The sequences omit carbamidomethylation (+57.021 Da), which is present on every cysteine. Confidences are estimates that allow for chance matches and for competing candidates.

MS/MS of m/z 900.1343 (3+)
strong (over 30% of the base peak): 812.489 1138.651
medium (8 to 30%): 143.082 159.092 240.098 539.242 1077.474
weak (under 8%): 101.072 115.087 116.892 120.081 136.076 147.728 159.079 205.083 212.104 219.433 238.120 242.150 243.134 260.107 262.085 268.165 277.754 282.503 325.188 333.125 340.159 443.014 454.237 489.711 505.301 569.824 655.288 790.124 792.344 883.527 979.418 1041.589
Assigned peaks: 101.072 = immonium Q, 120.081 = immonium F, 159.092 = y3-H2O++, 212.104 = internal PN, 242.150 = internal QL, 243.134 = internal LE, 262.085 = b2, 268.165 = internal LPG, 333.125 = b3, 505.301 = y5, 569.824 = y12++, 792.344 = b7, 812.489 = y8, 883.527 = y9, 1041.589 = y11, 1077.474 = b9, 1138.651 = y12
Shortlist:
1) NM[Oxidation]APNTFWVLEQLPGTAPPLGITSK [90%]
PTMs: oxidation on M2 | Chemical formula: C123H192N30O36S | Intensity explained: 73% | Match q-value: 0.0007 | Precursor neutral mass: 2697.381 Da | Order not fixed by the main ion series: N1-M2, P4-F7, W8-V9, L10-L13, G15-T16, P18-L20, G21-K25

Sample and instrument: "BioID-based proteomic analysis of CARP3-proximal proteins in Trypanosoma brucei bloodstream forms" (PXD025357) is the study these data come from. Organism of origin: Trypanosoma brucei. The sample: material: cells; time: bloodstream form. Enzyme: trypsin. Recorded on Q Exactive. Peaks come from MaxQuant's processed lists, in which most multiply charged fragments are given as 1+.